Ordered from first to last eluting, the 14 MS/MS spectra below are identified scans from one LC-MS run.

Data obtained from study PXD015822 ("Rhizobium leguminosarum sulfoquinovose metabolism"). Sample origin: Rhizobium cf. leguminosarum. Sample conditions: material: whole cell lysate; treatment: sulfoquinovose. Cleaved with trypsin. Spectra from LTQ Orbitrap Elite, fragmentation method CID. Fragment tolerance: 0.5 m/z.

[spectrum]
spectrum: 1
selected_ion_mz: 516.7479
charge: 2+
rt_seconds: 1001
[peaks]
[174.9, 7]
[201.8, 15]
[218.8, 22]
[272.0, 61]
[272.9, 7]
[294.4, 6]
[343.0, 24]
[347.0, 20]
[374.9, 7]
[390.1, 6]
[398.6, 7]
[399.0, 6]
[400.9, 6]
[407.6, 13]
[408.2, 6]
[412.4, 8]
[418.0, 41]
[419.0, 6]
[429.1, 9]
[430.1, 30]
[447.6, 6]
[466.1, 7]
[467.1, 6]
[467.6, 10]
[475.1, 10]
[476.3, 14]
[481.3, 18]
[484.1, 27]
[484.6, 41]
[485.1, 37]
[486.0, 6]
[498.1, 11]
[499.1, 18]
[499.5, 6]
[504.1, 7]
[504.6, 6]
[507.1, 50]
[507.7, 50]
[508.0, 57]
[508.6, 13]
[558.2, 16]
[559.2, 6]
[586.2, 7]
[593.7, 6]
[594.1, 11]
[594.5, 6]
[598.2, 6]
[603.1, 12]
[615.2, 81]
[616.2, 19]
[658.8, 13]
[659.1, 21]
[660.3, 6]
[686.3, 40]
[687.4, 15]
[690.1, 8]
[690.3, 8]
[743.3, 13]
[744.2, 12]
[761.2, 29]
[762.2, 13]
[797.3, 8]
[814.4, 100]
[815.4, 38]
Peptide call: AM[Oxidation]QAGQSAPR (firm, 99%)
Mods: oxidation on M2
Elemental formula: C40H69N15O15S
Error: -0.6 ppm
Share of listed intensity explained: 59%
Backbone bonds with an ion: 9 of 9
Neutral mass: 1031.481 Da
Peak annotations: 814.4 -> y8, 615.2 -> y6, 272.0 -> y2, 508.0 -> p-H2O++, 418.0 -> b4, 686.3 -> y7, 815.4 -> y8 iso1, 430.1 -> y4, 761.2 -> b8, 343.0 -> y3, 347.0 -> b3, 616.2 -> y6 iso1, 481.3 -> y9++, 558.2 -> y5, 687.4 -> y7 iso1, 762.2 -> b8 iso1, 407.6 -> y8++, 743.3 -> b8-H2O, 603.1 -> b6, 475.1 -> b5, 797.3 -> y8-NH3, 690.1 -> b7, 174.9 -> y1, 586.2 -> b6-NH3, 400.9 -> b4-NH3, 419.0 -> b4 iso1, 598.2 -> y6-NH3, 390.1 -> a4, 559.2 -> y5 iso1

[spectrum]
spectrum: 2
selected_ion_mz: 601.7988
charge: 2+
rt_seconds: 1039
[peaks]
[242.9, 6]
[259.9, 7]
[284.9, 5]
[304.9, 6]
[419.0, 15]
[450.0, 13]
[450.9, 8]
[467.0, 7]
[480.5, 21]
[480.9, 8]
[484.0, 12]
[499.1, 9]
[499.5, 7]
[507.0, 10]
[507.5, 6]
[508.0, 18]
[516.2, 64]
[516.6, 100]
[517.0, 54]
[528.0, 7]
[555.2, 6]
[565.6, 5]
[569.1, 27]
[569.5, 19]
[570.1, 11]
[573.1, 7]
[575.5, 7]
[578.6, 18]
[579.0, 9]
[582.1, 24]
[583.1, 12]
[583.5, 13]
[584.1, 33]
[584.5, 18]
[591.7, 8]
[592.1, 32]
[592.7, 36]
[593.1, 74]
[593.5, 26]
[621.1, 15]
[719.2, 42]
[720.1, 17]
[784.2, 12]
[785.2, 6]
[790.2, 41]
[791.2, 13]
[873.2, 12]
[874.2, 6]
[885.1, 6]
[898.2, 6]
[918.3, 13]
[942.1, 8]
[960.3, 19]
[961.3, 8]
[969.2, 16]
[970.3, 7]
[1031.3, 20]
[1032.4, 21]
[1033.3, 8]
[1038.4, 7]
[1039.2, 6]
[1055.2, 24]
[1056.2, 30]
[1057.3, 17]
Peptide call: GLNQAHYNASK (firm, 99%)
Mods: none
Elemental formula: C51H79N17O17
Error: -0.8 ppm
Share of listed intensity explained: 46%
Backbone bonds with an ion: 10 of 10
Neutral mass: 1201.583 Da
Peak annotations: 516.6 -> y9++, 593.1 -> p-H2O++, 719.2 -> y6, 790.2 -> y7, 1056.2 -> b10, 582.1 -> y5, 1032.4 -> y9, 720.1 -> y6 iso1, 1057.3 -> b10 iso1, 969.2 -> b9, 621.1 -> b6, 419.0 -> y4, 791.2 -> y7 iso1, 918.3 -> y8, 784.2 -> b7, 484.0 -> b5, 1033.3 -> y9 iso1, 970.3 -> b9 iso1, 467.0 -> b5-NH3, 573.1 -> y10++, 1038.4 -> b10-H2O, 507.5 -> y9-H2O++, 898.2 -> b8, 304.9 -> y3, 785.2 -> b7 iso1, 284.9 -> b3

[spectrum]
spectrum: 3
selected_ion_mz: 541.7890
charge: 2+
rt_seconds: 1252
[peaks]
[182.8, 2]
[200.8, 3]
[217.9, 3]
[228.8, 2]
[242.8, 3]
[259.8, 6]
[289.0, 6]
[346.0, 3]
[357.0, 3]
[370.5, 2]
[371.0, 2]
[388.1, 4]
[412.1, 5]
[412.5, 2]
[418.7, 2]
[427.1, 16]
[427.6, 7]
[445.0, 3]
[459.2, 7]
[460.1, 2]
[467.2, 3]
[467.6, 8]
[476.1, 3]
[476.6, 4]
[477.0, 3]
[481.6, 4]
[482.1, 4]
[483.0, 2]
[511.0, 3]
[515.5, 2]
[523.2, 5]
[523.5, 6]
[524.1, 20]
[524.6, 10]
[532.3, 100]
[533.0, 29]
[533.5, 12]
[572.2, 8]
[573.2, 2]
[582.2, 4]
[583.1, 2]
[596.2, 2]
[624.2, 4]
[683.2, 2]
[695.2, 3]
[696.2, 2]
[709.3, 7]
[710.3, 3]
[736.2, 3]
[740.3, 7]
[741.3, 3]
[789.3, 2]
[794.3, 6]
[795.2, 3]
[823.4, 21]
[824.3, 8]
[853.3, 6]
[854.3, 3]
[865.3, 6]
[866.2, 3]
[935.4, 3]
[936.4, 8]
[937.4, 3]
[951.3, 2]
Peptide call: MQNHLAVAAK (good, 90%)
Mods: none
Elemental formula: C46H79N15O13S
Error: -6.3 ppm
Share of listed intensity explained: 53%
Backbone bonds with an ion: 9 of 9
Neutral mass: 1081.563 Da
Peak annotations: 532.3 -> p-H2O++, 823.4 -> y8, 936.4 -> b9, 824.3 -> y8 iso1, 572.2 -> y6, 709.3 -> y7, 459.2 -> y5, 289.0 -> y3, 865.3 -> b8, 794.3 -> b7, 412.1 -> y8++, 624.2 -> b5, 388.1 -> y4, 695.2 -> b6, 476.1 -> y9++, 217.9 -> y2, 511.0 -> b4, 346.0 -> a3, 357.0 -> b3-NH3, 937.4 -> b9 iso1, 795.2 -> b7 iso1, 866.2 -> b8 iso1, 710.3 -> y7 iso1, 460.1 -> y5 iso1, 696.2 -> b6 iso1, 573.2 -> y6 iso1

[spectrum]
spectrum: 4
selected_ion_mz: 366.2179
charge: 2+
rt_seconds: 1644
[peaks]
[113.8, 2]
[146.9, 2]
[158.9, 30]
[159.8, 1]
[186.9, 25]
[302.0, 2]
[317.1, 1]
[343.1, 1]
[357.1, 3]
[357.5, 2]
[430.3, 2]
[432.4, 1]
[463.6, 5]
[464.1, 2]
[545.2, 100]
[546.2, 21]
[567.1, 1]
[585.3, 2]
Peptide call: SVDLAVK (firm, 98%)
Mods: none
Elemental formula: C32H58N8O11
Error: -1.7 ppm
Share of listed intensity explained: 89%
Backbone bonds with an ion: 2 of 6
Neutral mass: 730.421 Da
Peak annotations: 545.2 -> y5, 158.9 -> a2, 186.9 -> b2, 546.2 -> y5 iso1, 357.1 -> p-H2O++, 430.3 -> y4

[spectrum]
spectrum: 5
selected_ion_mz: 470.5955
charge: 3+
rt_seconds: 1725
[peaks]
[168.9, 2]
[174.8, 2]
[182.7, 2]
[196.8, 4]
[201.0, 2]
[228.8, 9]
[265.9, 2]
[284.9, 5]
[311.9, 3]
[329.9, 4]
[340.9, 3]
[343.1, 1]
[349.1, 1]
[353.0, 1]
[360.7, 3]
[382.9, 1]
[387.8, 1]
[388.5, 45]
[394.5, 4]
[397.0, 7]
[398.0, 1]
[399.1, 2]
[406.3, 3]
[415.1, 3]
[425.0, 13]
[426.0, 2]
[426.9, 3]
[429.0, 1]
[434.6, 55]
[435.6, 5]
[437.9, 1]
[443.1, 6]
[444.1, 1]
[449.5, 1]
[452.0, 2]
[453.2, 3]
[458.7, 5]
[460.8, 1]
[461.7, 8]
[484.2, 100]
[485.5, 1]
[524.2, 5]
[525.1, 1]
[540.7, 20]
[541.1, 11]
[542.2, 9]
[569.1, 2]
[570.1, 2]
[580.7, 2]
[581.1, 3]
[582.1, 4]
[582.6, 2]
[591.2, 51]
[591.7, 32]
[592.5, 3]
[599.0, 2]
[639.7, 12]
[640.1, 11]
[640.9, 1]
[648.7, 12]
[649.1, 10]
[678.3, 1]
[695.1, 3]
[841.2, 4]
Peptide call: IDTIVGNKPEAPR (firm, 99%)
Mods: none
Elemental formula: C61H104N18O20
Error: -2.0 ppm
Share of listed intensity explained: 61%
Backbone bonds with an ion: 7 of 12
Neutral mass: 1408.765 Da
Peak annotations: 484.2 -> y9++, 434.6 -> y8++, 591.2 -> y11++, 540.7 -> y10++, 425.0 -> b4-H2O, 639.7 -> y12-H2O++, 648.7 -> y12++, 228.8 -> b2, 397.0 -> y7-H2O++, 443.1 -> b4, 284.9 -> y5++, 524.2 -> b5-H2O, 841.2 -> b8, 329.9 -> b3, 581.1 -> b6-H2O, 415.1 -> a4, 311.9 -> b3-H2O, 569.1 -> y5, 174.8 -> y1, 426.0 -> b4-H2O iso1, 525.1 -> b5-H2O iso1, 444.1 -> b4 iso1

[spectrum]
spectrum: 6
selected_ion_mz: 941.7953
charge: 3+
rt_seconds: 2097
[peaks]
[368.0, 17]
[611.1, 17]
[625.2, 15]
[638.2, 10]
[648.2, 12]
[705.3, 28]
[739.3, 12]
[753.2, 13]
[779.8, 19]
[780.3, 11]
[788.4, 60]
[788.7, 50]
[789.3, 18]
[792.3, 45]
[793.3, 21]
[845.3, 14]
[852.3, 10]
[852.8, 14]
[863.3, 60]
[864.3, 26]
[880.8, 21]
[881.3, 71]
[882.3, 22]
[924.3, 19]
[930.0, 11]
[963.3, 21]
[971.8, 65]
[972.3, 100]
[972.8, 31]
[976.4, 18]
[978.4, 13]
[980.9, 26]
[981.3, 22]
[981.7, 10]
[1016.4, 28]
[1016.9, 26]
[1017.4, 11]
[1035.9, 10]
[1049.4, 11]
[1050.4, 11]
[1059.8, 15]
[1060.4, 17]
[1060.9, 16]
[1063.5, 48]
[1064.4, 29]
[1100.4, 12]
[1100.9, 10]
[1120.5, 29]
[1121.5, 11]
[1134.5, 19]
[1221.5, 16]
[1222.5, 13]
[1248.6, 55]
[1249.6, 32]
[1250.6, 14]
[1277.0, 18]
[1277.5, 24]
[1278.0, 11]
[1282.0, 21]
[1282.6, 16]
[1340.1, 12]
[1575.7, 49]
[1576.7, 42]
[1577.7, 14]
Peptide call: AAKPAADGAQPAAQPEQSASLASGSADIDK (firm, 99%)
Mods: none
Elemental formula: C117H191N35O46
Error: -1.5 ppm
Share of listed intensity explained: 67%
Backbone bonds with an ion: 16 of 29
Neutral mass: 2822.364 Da
Peak annotations: 972.3 -> y20++, 881.3 -> b10, 863.3 -> y9, 788.4 -> y16++, 1248.6 -> b14, 1575.7 -> y16, 1063.5 -> y11, 792.3 -> y8, 1576.7 -> y16 iso1, 1249.6 -> b14 iso1, 1064.4 -> y11 iso1, 1120.5 -> b13, 1016.4 -> b22++, 705.3 -> y7, 980.9 -> b21++, 864.3 -> y9 iso1, 1277.5 -> y27++, 882.3 -> b10 iso1, 793.3 -> y8 iso1, 880.8 -> b19++, 924.3 -> b20++, 1134.5 -> y12, 976.4 -> y10, 1221.5 -> y13, 625.2 -> b7, 1059.8 -> b23++, 852.8 -> y17++, 845.3 -> b18++ or y9-H2O, 1222.5 -> y13 iso1, 978.4 -> b11, 753.2 -> b9, 648.2 -> y6, 1100.4 -> y23++, 1049.4 -> b12, 1121.5 -> b13 iso1, 1035.9 -> y21++

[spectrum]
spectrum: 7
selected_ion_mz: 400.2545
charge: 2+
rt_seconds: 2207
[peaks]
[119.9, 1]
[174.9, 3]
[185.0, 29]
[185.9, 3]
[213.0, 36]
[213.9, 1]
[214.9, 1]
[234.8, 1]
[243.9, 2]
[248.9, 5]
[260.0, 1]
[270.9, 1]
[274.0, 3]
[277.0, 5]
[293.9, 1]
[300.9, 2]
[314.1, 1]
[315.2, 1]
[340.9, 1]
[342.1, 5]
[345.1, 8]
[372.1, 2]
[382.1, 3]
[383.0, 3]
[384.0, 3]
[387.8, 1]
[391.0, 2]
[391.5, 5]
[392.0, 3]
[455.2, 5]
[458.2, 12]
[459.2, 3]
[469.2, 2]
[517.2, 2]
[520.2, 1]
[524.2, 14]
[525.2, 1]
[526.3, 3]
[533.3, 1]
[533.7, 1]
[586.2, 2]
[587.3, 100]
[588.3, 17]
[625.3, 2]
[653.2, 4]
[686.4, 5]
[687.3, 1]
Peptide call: IVELAVR (firm, 99%)
Mods: none
Elemental formula: C36H66N10O10
Error: -2.4 ppm
Share of listed intensity explained: 73%
Backbone bonds with an ion: 5 of 6
Neutral mass: 798.494 Da
Peak annotations: 587.3 -> y5, 213.0 -> b2, 185.0 -> a2, 588.3 -> y5 iso1, 458.2 -> y4, 345.1 -> y3, 342.1 -> b3, 455.2 -> b4, 686.4 -> y6, 459.2 -> y4 iso1, 274.0 -> y2, 526.3 -> b5, 687.3 -> y6 iso1

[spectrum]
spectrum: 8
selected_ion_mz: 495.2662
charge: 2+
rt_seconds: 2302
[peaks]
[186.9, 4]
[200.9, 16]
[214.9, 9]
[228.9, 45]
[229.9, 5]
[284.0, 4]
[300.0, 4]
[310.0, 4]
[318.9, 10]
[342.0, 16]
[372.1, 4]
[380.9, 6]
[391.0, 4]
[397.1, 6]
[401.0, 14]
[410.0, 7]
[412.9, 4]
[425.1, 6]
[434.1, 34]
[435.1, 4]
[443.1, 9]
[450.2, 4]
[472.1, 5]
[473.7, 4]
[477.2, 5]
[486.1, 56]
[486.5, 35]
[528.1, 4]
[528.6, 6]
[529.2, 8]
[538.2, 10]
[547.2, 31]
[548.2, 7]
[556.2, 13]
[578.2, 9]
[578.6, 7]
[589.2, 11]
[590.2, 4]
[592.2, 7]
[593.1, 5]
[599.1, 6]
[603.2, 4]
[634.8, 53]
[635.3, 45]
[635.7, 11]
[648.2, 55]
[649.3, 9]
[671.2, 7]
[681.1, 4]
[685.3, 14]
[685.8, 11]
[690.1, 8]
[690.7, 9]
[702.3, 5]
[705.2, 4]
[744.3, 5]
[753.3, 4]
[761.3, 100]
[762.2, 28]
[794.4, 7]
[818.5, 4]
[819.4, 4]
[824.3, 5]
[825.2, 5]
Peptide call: VELTLDSGR (firm, 99%)
Mods: none
Elemental formula: C41H72N12O16
Error: -1.1 ppm
Share of listed intensity explained: 56%
Backbone bonds with an ion: 5 of 8
Neutral mass: 988.518 Da
Peak annotations: 761.3 -> y7, 486.1 -> p-H2O++, 648.2 -> y6, 228.9 -> b2, 434.1 -> y4, 547.2 -> y5, 762.2 -> y7 iso1, 200.9 -> a2, 342.0 -> b3, 556.2 -> b5, 318.9 -> y3, 538.2 -> b5-H2O, 443.1 -> b4, 214.9 -> y2-NH3, 649.3 -> y6 iso1, 529.2 -> y5-H2O, 671.2 -> b6, 548.2 -> y5 iso1, 425.1 -> b4-H2O, 744.3 -> y7-NH3, 435.1 -> y4 iso1

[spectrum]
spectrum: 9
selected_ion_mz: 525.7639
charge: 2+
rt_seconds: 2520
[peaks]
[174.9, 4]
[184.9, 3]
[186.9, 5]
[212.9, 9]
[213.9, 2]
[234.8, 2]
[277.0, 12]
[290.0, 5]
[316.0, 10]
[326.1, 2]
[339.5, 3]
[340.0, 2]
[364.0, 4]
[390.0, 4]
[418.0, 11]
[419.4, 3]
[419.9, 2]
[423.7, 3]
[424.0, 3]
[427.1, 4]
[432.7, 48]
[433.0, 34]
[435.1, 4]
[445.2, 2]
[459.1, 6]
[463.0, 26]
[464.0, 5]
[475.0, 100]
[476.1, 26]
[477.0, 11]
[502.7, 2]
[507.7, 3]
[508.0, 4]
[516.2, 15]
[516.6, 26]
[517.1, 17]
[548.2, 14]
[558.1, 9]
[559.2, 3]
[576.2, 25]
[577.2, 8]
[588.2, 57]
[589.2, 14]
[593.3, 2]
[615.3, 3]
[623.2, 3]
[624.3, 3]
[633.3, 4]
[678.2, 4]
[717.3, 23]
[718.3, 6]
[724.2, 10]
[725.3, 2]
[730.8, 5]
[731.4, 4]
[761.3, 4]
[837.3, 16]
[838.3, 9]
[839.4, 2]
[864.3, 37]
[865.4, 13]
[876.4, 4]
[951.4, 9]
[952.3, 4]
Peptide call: VSFEIGQDR (firm, 99%)
Mods: none
Elemental formula: C45H71N13O16
Error: -0.9 ppm
Share of listed intensity explained: 70%
Backbone bonds with an ion: 8 of 8
Neutral mass: 1049.513 Da
Peak annotations: 475.0 -> y4, 588.2 -> y5, 432.7 -> y7++, 864.3 -> y7, 476.1 -> y4 iso1, 463.0 -> b4, 516.6 -> p-H2O++, 576.2 -> b5, 717.3 -> y6, 548.2 -> a5, 589.2 -> y5 iso1, 865.4 -> y7 iso1, 418.0 -> y3, 316.0 -> b3-H2O, 558.1 -> b5-H2O, 951.4 -> y8, 577.2 -> b5 iso1, 718.3 -> y6 iso1, 290.0 -> y2, 464.0 -> b4 iso1, 186.9 -> b2, 761.3 -> b7, 952.3 -> y8 iso1, 633.3 -> b6, 435.1 -> a4, 876.4 -> b8, 174.9 -> y1, 559.2 -> b5-H2O iso1, 445.2 -> b4-H2O

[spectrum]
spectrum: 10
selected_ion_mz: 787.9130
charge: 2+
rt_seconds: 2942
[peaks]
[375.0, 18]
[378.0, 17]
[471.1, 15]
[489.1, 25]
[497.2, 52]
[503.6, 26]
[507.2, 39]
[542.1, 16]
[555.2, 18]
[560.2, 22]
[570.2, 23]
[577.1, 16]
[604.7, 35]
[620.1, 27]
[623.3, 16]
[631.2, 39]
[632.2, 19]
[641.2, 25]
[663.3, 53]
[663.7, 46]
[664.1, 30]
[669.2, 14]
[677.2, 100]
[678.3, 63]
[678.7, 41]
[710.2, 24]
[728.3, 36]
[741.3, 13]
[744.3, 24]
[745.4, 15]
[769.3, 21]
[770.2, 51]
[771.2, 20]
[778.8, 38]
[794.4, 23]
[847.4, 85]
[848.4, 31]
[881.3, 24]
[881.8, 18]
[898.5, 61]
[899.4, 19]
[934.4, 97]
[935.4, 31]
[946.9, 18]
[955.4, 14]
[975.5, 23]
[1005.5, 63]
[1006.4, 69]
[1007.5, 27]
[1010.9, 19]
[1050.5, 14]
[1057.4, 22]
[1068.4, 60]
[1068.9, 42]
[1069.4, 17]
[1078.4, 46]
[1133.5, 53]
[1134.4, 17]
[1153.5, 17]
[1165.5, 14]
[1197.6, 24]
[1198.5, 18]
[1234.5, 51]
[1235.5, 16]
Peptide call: VAAVTGAASGIGLEC[Carbamidomethyl]AK (firm, 99%)
Mods: carbamidomethylation on C15
Elemental formula: C66H115N19O23S
Error: -1.2 ppm
Share of listed intensity explained: 47%
Backbone bonds with an ion: 9 of 16
Neutral mass: 1573.811 Da
Peak annotations: 677.2 -> y6, 934.4 -> y9, 847.4 -> y8, 1005.5 -> y10, 898.5 -> b11, 1068.4 -> b13, 1133.5 -> y12, 1234.5 -> y13, 507.2 -> y4, 778.8 -> p-H2O++, 728.3 -> b9, 848.4 -> y8 iso1, 935.4 -> y9 iso1, 620.1 -> y5, 641.2 -> b8, 1197.6 -> b14, 570.2 -> b7, 899.4 -> b11 iso1, 1198.5 -> b14 iso1, 1134.4 -> y12 iso1, 378.0 -> y3, 1235.5 -> y13 iso1, 623.3 -> b8-H2O, 955.4 -> b12, 1050.5 -> b13-H2O

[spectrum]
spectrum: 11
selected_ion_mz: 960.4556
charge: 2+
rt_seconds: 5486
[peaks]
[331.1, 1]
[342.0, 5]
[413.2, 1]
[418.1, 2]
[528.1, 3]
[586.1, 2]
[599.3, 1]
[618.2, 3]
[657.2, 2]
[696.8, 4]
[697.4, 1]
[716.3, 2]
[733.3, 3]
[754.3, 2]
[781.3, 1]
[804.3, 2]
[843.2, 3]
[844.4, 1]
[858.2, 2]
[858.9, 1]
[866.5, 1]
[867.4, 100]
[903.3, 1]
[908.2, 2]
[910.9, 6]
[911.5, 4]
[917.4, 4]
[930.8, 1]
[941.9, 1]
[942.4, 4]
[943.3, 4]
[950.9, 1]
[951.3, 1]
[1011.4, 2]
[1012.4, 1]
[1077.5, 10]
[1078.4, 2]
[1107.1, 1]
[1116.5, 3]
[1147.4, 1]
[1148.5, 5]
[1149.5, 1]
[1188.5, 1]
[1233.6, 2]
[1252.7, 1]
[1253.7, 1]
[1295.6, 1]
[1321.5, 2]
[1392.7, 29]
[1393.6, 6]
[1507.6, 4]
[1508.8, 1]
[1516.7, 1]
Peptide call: VSPEDPFAC[Carbamidomethyl]LADEASLAK (firm, 99%)
Mods: carbamidomethylation on C9
Elemental formula: C83H130N20O30S
Error: -0.8 ppm
Share of listed intensity explained: 76%
Backbone bonds with an ion: 10 of 17
Neutral mass: 1918.897 Da
Peak annotations: 867.4 -> y16++, 1392.7 -> y13, 1077.5 -> y10, 910.9 -> y17++, 1393.6 -> y13 iso1, 1148.5 -> y11, 696.8 -> y13++, 1507.6 -> y14, 917.4 -> y9, 843.2 -> b8, 618.2 -> y6, 528.1 -> b5, 733.3 -> y7, 1116.5 -> b10, 804.3 -> y8, 1078.4 -> y10 iso1, 1149.5 -> y11 iso1, 1508.8 -> y14 iso1

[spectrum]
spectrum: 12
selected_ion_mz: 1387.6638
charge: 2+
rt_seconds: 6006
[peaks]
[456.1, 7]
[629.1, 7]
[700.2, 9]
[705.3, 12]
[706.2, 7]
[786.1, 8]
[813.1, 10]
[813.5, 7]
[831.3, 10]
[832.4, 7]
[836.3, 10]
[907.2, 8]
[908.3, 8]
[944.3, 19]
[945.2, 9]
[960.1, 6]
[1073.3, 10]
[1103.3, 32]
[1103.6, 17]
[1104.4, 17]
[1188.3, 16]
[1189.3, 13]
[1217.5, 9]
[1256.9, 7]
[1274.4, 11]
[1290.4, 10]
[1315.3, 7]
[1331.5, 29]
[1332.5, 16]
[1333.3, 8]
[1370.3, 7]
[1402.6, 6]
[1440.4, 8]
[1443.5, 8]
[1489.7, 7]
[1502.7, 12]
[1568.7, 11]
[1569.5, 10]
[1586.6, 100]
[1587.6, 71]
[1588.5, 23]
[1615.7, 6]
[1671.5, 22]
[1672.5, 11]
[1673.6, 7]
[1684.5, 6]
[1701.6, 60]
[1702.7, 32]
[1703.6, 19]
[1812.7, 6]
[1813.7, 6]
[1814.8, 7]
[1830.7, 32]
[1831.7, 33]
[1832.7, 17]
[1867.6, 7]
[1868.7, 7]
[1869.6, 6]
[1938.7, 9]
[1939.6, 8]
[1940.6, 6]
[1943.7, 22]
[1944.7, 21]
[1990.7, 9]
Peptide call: IDELSAMAIEDPSAGGNPVAMTLENTK (firm, 99%)
Mods: none
Elemental formula: C116H192N30O44S2
Error: -0.7 ppm
Share of listed intensity explained: 74%
Backbone bonds with an ion: 14 of 26
Neutral mass: 2773.313 Da
Peak annotations: 1586.6 -> y16, 1587.6 -> y16 iso1, 1701.6 -> y17, 1831.7 -> y18 iso1, 1103.3 -> y10, 1830.7 -> y18, 1702.7 -> y17 iso1, 1331.5 -> y13, 1943.7 -> y19, 1671.5 -> b17, 1944.7 -> y19 iso1, 944.3 -> b9, 1332.5 -> y13 iso1, 1188.3 -> b11, 1189.3 -> b11 iso1, 705.3 -> y6, 1274.4 -> y12, 1672.5 -> b17 iso1, 813.1 -> b8-H2O, 831.3 -> b8, 1073.3 -> b10, 1569.5 -> y16-NH3, 836.3 -> y7, 1217.5 -> y11, 945.2 -> b9 iso1, 1938.7 -> b20, 1939.6 -> b20 iso1, 907.2 -> y8, 1443.5 -> b14, 1868.7 -> b19 iso1, 1867.6 -> b19, 832.4 -> b8 iso1, 706.2 -> y6 iso1, 1489.7 -> y15, 629.1 -> b6, 1402.6 -> y14, 1812.7 -> y18-H2O, 1684.5 -> y17-NH3

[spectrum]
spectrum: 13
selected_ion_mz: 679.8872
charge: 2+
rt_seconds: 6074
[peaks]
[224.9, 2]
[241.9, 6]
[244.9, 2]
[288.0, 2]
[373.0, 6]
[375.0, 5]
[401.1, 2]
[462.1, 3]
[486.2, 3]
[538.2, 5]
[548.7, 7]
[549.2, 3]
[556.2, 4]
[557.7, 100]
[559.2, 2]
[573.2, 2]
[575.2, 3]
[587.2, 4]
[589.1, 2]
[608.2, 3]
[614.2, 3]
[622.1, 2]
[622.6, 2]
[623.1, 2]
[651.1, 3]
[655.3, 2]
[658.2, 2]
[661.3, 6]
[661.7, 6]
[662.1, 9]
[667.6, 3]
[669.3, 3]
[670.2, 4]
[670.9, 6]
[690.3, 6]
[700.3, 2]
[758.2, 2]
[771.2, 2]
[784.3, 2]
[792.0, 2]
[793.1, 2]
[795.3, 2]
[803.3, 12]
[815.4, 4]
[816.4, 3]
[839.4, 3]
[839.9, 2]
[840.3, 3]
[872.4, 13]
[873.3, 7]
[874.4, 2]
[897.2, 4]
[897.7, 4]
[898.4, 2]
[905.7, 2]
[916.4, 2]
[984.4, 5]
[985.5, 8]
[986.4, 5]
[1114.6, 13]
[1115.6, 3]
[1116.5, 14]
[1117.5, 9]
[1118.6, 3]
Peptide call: MLPTILDLSSLR (firm, 99%)
Mods: none
Elemental formula: C60H107N15O18S
Error: -3.0 ppm
Share of listed intensity explained: 48%
Backbone bonds with an ion: 8 of 11
Neutral mass: 1357.760 Da
Peak annotations: 557.7 -> y10++, 1114.6 -> y10, 803.3 -> y7, 690.3 -> y6, 984.4 -> b9, 538.2 -> b5-H2O, 375.0 -> y3, 556.2 -> b5, 575.2 -> y5, 462.1 -> y4, 1115.6 -> y10 iso1, 669.3 -> b6, 244.9 -> b2, 916.4 -> y8, 288.0 -> y2, 784.3 -> b7

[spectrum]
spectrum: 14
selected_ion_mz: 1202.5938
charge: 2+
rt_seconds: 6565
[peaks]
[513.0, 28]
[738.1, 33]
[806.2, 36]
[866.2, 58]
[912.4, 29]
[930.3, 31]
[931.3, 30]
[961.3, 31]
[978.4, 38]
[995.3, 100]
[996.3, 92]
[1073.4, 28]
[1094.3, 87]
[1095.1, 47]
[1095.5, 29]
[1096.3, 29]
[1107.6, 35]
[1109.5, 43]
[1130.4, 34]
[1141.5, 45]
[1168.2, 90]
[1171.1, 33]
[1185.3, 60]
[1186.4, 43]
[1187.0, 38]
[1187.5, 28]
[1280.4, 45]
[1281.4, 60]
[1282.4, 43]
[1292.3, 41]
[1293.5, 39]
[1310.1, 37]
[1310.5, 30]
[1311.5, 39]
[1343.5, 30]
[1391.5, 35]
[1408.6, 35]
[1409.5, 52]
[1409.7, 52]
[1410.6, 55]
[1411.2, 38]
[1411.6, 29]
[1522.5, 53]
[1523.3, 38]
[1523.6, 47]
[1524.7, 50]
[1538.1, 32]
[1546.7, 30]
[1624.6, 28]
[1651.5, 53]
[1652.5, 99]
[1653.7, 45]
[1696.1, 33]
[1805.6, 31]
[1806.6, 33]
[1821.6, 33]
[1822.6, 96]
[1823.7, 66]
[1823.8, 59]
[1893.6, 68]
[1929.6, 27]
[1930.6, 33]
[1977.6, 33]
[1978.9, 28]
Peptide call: VGELLAGLENQWVEENFVSDR (good, 90%)
Mods: none
Elemental formula: C106H162N28O36
Error: +1.0 ppm
Share of listed intensity explained: 21%
Backbone bonds with an ion: 8 of 20
Neutral mass: 2403.173 Da
Peak annotations: 995.3 -> y8, 1094.3 -> y9, 866.2 -> y7, 1522.5 -> y12, 1651.5 -> y13, 1409.5 -> b13, 1280.4 -> y10, 1523.3 -> y12 iso1, 1408.6 -> y11, 1821.6 -> y15, 1310.5 -> b12, 1096.3 -> a11